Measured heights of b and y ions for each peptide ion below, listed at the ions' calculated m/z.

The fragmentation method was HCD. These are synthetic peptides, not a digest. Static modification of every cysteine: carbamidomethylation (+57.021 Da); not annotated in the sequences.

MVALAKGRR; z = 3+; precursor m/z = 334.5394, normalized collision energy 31
175.12,26 [y1+]
231.12,5 [b2+]
258.67,6 [y4++]
294.19,16 [y5++]
350.73,21 [y6++]
386.25,100 [y7++]
388.24,6 [y3+]
435.79,48 [y8++]
516.34,4 [y4+]
587.37,9 [y5+]
700.46,2 [y6+]

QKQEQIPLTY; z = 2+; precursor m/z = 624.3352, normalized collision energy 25
182.08,44 [y1+]
283.13,84 [y2+]
321.66,2 [b5++]
378.21,4 [b6++]
385.22,4 [b3+]
426.73,11 [b7++]
483.27,8 [b8++]
493.27,100 [y4+]
514.26,3 [b4+]
533.80,11 [b9++]
606.35,12 [y5+]
642.32,11 [b5+]
755.40,55 [b6+]
852.46,5 [b7+]
965.54,33 [b8+]

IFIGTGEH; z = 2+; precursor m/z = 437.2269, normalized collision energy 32
156.08,100 [y1+]
261.16,52 [b2+]
285.12,11 [y2+]
307.15,1 [y6++]
342.14,25 [y3+]
443.19,23 [y4+]
500.21,90 [y5+]
613.29,89 [y6+]
760.36,29 [y7+]

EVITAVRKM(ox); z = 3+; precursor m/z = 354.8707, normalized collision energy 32
166.05,20 [y1+]
229.12,4 [b2+]
275.16,14 [y4++]
294.15,12 [y2+]
310.68,46 [y5++]
361.20,98 [y6++]
417.75,10 [y7++]
450.25,26 [y3+]
549.32,76 [y4+]
620.35,100 [y5+]
721.40,86 [y6+]

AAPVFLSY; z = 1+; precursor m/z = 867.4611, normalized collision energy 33
143.08,3 [b2+]
182.08,8 [y1+]
240.13,78 [b3+]
269.11,55 [y2+]
339.20,77 [b4+]
382.20,6 [y3+]
486.27,100 [b5+]
529.27,15 [y4+]
599.36,36 [b6+]
686.39,9 [b7+]
725.39,43 [y6+]

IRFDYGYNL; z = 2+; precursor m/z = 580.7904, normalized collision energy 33
132.10,14 [y1+]
246.14,18 [y2+]
270.19,6 [b2+]
376.69,4 [b6++]
417.26,1 [b3+]
458.22,1 [b7++]
515.24,2 [b8++]
532.29,37 [b4+]
695.35,17 [b5+]
752.37,100 [b6+]
915.44,48 [b7+]
1029.48,26 [b8+]
1047.49,1 [y8+]